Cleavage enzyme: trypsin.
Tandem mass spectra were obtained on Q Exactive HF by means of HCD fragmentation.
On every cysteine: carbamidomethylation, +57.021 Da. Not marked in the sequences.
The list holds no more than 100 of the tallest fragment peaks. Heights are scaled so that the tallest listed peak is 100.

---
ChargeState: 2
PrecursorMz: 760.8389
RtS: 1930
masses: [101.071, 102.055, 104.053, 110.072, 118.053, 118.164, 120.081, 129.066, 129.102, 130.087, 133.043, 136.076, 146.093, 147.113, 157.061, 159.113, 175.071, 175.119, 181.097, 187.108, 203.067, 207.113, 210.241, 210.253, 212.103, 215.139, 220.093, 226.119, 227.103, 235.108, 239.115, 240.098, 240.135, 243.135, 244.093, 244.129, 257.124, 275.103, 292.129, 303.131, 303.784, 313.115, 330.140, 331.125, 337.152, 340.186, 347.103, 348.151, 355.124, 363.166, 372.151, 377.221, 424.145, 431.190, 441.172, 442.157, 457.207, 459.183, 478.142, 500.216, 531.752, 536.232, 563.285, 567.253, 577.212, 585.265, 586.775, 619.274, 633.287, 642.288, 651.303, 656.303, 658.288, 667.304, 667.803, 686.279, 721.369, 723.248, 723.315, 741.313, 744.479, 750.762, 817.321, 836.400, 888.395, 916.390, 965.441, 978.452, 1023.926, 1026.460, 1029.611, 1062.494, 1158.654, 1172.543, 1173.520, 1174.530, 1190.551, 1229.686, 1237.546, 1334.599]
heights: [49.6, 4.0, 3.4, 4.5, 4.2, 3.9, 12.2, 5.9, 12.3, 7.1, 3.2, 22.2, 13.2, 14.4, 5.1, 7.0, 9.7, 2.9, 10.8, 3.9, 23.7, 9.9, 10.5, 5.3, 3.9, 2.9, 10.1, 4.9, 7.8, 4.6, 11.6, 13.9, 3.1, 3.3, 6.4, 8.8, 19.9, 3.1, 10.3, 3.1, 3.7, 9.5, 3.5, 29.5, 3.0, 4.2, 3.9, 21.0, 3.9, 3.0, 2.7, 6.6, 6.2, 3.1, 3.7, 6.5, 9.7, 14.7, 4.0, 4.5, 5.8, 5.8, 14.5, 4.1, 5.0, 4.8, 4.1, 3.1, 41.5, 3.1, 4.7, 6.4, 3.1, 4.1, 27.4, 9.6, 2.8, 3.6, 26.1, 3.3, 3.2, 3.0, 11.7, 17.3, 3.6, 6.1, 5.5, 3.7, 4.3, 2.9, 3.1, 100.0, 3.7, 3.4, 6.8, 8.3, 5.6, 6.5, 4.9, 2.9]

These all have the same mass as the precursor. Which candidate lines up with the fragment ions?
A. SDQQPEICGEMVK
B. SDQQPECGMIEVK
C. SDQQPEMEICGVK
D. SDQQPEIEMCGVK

Option A. How many b and y ions match? 12 for A, 9 for B, 9 for C and 10 for D.

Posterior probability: 99%
Marked peaks:
imm. Q 101.071
imm. E 102.055
imm. M 104.053
y(1)-H2O+ 129.102
y(1)-NH3+ 130.087
imm. C(cam) 133.043
y(1)+ 147.113
a(2)+ 175.071
b(2)+ 203.067
a(3)+ 303.131
b(3)-H2O+ 313.115
b(3)+ 331.125
internal-PEI 340.186
internal-CGE 347.103
internal-DQQ 372.151
y(3)+ 377.221
a(4)+ 431.190
b(4)-H2O+ 441.172
b(4)-NH3+ 442.157
b(4)+ 459.183
internal-CGEM 478.142
internal-PEIC 500.216
y(9)++ 531.752
y(5)+ 563.285
y(10)-H2O++ 586.775
internal-PEICGE 686.279
y(6)+ 723.315
y(7)+ 836.400
y(8)+ 965.441
y(9)+ 1062.494
y(10)-H2O+ 1172.543
y(10)-NH3+ 1173.520
y(10)-NH3+ 13C 1174.530
y(10)+ 1190.551